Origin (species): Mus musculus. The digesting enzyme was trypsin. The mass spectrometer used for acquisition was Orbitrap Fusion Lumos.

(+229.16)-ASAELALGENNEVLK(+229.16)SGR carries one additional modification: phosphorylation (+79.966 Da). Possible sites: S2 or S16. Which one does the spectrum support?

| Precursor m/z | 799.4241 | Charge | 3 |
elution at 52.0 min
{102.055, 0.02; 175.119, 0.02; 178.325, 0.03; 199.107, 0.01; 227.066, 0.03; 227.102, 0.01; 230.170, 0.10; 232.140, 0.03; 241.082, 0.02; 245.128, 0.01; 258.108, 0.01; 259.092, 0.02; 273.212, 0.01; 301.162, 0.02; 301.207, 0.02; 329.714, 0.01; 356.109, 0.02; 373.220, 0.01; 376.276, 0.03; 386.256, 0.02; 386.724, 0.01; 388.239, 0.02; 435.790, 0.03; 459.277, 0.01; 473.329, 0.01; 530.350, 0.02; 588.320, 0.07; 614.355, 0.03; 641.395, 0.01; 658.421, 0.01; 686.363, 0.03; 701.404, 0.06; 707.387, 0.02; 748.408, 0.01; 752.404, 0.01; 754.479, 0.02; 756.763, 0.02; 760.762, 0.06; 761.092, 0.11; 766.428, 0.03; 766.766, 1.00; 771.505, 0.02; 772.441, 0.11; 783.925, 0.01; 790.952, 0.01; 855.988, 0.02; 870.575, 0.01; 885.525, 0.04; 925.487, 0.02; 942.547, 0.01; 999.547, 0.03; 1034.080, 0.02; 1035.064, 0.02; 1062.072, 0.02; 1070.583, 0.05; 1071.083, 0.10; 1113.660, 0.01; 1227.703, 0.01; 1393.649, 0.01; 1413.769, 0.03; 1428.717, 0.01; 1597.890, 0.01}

The residue carrying it is S16: (+229.16)-ASAELALGENNEVLK(+229.16)S(+79.97)GR. Localization to S16 is in line with b4 at 588.320, b5 at 701.404 and b6 at 772.441; localization to S2 is not.

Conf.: 99%
Annotated peaks:
imm. E	102.055
y1	175.119
cleaved tag	230.170
y2	232.140
a1	273.212
y3-H3PO4	301.162
b1	301.207
y4-H3PO4^2	329.714
y5-H3PO4^2	386.256
b2	388.239
y6-H3PO4^2	435.790
b3	459.277
b4	588.320
y9-H3PO4^2	614.355
y4-H3PO4	658.421
b5	701.404
y11-H3PO4^2	707.387
precursor-H3PO4^3	766.766
y5-H3PO4	771.505
b6	772.441
y14-H3PO4^2	855.988
y6-H3PO4	870.575
b7	885.525
b8	942.547
y17-H3PO4^2	999.547
b16-H3PO4^2	1034.080
y8-H3PO4	1113.660
y9-H3PO4	1227.703
y11-H3PO4	1413.769
b12	1428.717
y13-H3PO4	1597.890